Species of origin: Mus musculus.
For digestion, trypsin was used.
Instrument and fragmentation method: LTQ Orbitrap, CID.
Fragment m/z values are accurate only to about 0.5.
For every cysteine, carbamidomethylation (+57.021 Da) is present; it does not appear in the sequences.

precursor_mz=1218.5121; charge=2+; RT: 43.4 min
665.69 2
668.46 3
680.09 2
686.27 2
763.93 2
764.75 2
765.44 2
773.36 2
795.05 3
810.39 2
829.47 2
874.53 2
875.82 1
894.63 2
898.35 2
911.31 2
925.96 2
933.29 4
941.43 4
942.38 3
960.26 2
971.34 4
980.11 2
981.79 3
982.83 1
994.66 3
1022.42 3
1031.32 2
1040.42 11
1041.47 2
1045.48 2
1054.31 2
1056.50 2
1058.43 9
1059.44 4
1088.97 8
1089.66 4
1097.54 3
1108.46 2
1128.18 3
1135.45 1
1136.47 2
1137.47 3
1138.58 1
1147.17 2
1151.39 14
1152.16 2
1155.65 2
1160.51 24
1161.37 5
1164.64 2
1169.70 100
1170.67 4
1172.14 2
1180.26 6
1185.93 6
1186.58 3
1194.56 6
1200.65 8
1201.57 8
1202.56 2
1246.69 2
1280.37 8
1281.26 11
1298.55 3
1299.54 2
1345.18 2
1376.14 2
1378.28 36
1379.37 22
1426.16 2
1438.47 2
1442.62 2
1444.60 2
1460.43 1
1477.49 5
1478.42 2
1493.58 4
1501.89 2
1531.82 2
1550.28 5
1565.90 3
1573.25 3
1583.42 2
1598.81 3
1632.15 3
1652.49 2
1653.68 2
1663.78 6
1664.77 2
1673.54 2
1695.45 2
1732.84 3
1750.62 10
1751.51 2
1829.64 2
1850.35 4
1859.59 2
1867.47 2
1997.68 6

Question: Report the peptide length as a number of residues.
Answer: 22 residues in total.

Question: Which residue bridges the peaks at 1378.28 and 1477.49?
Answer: Gap of 99.21 observed, consistent with residue mass 99.07 for valine (V).

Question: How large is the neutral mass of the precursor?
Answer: 2435.010 Da, obtained as 2 × (m/z − 1.00728).

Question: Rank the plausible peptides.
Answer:
1. GSDDVLVSGEVPECEVGHMS[Phospho]PR (prob. 99%)

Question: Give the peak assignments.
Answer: 1281.26 y_10 | 1378.28 y_11 | 1477.49 y_12 | 1750.62 y_15 | 981.79 y_17++ | 1088.97 y_19++ | 773.36 b_8 | 1058.43 b_11 | 1155.65 b_12 | 1997.68 b_19 | 765.44 y_7-H3PO4 | 1054.31 y_9-H3PO4 | 1280.37 y_11-H3PO4 | 1652.49 y_15-H3PO4 | 1097.54 y_20-H3PO4++ | 941.43 b_10-H2O | 1040.42 b_11-H2O | 1137.47 b_12-H2O | 1169.70 precursor-H3PO4++ | 942.38 b_10-H2O M+1 | 1041.47 b_11-H2O M+1 | 1059.44 b_11 M+1 | 1138.58 b_12-H2O M+1 | 1379.37 y_11 M+1 | 1478.42 y_12 M+1 | 1653.68 y_15-H3PO4 M+1

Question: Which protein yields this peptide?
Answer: Biorientation of chromosomes in cell division protein 1-like 1 (Bod1l, E9Q6J5), residues 1982 to 2003.

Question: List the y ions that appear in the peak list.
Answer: y10, y11, y12, y15, y17 and y19.